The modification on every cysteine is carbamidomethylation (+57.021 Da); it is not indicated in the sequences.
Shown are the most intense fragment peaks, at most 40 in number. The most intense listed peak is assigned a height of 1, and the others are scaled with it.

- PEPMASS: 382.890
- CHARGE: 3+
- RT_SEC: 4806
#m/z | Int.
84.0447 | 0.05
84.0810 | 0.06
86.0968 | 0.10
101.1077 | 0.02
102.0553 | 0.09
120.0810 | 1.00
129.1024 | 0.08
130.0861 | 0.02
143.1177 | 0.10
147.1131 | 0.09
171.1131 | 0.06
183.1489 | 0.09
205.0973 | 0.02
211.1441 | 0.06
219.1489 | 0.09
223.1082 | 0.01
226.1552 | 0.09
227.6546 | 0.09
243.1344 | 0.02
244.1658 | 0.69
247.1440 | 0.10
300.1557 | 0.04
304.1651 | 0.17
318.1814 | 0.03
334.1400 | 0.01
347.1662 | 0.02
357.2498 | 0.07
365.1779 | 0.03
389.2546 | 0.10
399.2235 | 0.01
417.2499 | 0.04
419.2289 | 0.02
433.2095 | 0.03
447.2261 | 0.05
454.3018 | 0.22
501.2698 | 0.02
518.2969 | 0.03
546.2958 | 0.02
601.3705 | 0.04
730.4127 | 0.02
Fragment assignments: y1 +K at 147.1131, y2 +P at 244.1658, y3 +L at 357.2498, y4 +P at 454.3018, y4^2+ at 227.6546, y5 +F at 601.3705, y6 +E at 730.4127, b2 +VF at 247.1440, b3 +G at 304.1651, b4 +I at 417.2499, b5 +E at 546.2958, y1-H2O at 129.1024, y1-NH3 at 130.0861, y2-H2O at 226.1552, a2 at 219.1489, a4 at 389.2546, a5 at 518.2969, internal GI-CO at 143.1177, internal GI at 171.1131, internal PL-CO at 183.1489, internal FG at 205.0973, internal PL at 211.1441, internal IE at 243.1344, internal GIE at 300.1557, internal FGI at 318.1814, internal FGIE at 447.2261, imm(E-H2O) at 84.0447, imm(K-NH3) at 84.0810, imm(L/I) at 86.0968, imm(K) at 101.1077, imm(E) at 102.0553, imm(F) at 120.0810
Rank 1: VFGIEFPLPK 99%
PTMs: none; Chemical formula: C58H87N11O13; Share of listed intensity explained: 96%; Bond coverage: 8 of 9; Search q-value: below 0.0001; Observed mass: 1145.648 Da; Residues whose order the peaks leave open: V1-F2

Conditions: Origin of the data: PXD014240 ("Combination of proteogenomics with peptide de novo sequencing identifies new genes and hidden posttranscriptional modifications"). This one is from Sordaria macrospora. Recorded for this sample: strain: R19027 (wild type); genotype: wild type; genome: PRJNA391581; material: mycelium; time: 7 days; medium: BMM liquid medium; method: trypsin digestion, pH 8. The protein sample was treated with trypsin for digestion.